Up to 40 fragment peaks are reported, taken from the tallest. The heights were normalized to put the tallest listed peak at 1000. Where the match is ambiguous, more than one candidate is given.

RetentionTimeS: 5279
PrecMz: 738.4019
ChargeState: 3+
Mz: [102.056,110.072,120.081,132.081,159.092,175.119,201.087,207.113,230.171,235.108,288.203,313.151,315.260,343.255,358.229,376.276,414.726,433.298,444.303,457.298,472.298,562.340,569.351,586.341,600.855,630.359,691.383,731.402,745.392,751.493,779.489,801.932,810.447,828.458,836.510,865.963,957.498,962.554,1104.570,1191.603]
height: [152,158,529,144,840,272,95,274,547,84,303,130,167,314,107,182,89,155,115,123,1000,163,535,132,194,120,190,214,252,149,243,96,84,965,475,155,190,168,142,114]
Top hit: [TMT6plex]-IEPPLGWSFEPTNVELR
Conf.: high
Modified residues: a TMT 6/10/11-plex tag on the N-terminus
Explained intensity: 77%
Bond coverage: 13 of 16
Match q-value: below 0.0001
Organism: Mus musculus
Residues whose order the peaks leave open: P4-L5, N13-E15
Explained peaks: 102.056 is immonium E, 120.081 is immonium F, 159.092 is immonium W, 175.119 is y1, 207.113 is internal SF-CO, 230.171 is whole tag, 235.108 is internal SF, 288.203 is y2, 313.151 is internal PTN, 315.260 is a1, 343.255 is b1, 444.303 is a2, 472.298 is b2, 569.351 is b3, 630.359 is y5, 731.402 is y6, 751.493 is a5, 779.489 is b5, 810.447 is y7-H2O, 828.458 is y7, 836.510 is b6, 957.498 is y8, 1104.570 is y9, 1191.603 is y10

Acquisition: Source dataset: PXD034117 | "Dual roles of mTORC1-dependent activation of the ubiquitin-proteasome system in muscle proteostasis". Organism: Mus musculus. Sample details: material: skeletal muscle. The enzyme used for digestion was trypsin. MS instrument: Q Exactive HF.